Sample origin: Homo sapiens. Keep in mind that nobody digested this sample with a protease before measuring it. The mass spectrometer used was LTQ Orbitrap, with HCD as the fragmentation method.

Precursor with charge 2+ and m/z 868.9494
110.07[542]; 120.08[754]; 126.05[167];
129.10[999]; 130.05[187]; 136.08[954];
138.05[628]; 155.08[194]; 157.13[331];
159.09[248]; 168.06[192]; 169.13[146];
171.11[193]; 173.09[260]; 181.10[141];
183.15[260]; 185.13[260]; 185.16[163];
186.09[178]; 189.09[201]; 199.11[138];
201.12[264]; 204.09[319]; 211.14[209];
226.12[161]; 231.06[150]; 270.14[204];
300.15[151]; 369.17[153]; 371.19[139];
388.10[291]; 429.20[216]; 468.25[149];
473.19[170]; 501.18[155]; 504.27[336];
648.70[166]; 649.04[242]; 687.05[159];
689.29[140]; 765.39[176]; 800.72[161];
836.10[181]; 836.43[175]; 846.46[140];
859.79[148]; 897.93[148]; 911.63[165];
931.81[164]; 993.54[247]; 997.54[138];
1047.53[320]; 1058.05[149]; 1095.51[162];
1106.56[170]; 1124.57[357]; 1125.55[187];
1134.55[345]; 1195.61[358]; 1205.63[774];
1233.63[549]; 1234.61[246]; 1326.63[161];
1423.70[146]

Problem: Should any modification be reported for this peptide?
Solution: No reportable modification.

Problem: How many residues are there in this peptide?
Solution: Residue count: 16.

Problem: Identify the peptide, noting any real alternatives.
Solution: ALEDLAMFRSVPTSTV (secure, 99%)

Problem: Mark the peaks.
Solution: 120.08: immonium F, 157.13: a2, 185.13: b2, 201.12: y2-H2O, 300.15: int DLA, 429.20: b4, 504.27: y5, 846.46: y8, 993.54: y9, 1047.53: b9, 1106.56: y10-H2O, 1124.57: y10, 1134.55: b10, 1195.61: y11, 1205.63: a11, 1233.63: b11, 1423.70: y13

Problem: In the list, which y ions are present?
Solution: y5, y8, y9, y10, y11 and y13.

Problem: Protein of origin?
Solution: Transketolase (TKT, P29401), residues 430 to 445.

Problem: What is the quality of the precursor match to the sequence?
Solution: The computed m/z is 868.9480; the error is therefore +1.6 ppm.